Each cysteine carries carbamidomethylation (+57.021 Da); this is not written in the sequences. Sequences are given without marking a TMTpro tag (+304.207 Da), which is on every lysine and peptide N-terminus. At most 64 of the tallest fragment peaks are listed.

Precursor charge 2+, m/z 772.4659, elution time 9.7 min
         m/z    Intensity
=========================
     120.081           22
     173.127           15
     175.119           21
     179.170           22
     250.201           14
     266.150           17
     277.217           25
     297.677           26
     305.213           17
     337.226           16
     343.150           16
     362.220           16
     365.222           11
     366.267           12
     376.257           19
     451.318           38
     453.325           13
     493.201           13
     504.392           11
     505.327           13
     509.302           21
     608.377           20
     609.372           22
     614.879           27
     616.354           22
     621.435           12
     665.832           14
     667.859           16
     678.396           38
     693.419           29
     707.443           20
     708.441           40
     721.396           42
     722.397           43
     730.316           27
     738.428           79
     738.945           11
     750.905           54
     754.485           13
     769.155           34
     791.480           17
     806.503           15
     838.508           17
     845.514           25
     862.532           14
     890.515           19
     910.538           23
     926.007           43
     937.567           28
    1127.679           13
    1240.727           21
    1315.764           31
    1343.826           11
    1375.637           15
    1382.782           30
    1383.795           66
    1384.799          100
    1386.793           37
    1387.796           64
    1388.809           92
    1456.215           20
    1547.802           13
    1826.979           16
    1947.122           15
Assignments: 120.081 (F immonium), 175.119 (y1), 305.213 (tag ion), 509.302 (b2), 608.377 (b3), 707.443 (b4), 721.396 (y8-NH3), 738.428 (y8), 806.503 (b5)
What it could be:
1. FGVVVPPAVAGAR [moderate]
Measured neutral mass: 1542.917 Da

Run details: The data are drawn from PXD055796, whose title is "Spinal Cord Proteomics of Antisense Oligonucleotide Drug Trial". The sample originates from Homo sapiens. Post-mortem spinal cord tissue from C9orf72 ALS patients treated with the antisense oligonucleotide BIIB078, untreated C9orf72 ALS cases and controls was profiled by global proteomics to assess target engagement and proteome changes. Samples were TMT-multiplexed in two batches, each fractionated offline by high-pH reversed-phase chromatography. Sample conditions: run type: fraction series; material: spinal cord tissue; extract: high-pH reversed-phase peptide fraction; fraction: 28. Digested with trypsin. The instrument in this experiment was Orbitrap Astral; ions were fragmented by HCD.